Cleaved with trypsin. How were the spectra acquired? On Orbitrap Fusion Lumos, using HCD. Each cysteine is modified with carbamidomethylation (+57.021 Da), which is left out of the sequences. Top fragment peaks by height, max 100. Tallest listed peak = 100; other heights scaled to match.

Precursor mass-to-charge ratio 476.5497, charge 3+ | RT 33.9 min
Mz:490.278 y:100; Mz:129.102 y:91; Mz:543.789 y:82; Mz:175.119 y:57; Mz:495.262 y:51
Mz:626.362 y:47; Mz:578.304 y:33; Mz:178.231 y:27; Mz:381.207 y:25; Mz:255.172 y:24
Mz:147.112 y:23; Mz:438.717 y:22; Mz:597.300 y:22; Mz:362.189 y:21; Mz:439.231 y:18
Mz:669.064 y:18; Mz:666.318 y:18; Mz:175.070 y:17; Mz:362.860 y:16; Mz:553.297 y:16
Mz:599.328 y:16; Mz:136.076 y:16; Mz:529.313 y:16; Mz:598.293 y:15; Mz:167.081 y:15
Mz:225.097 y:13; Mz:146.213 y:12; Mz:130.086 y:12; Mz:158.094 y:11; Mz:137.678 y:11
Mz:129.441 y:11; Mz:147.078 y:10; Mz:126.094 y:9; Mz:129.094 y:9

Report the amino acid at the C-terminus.
Arginine (R).

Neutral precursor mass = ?
It comes to 1426.627 Da, via (m/z − 1.00728) × 3.

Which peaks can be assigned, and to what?
y1 +R: 175.119
y4 +PAF: 490.278
y6^2 +RD: 381.207
y7^2 +D: 438.717
y8^2 +L: 495.262
y9^2 +P: 543.789
y9^3: 362.860
b2 +SS: 175.070
y1-NH3: 158.094
y10-H3PO4^2: 578.304
a2: 147.078
PLDRD internal: 597.300

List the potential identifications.
SSS(ph)PLDRDPAFR
Reliability: 0.98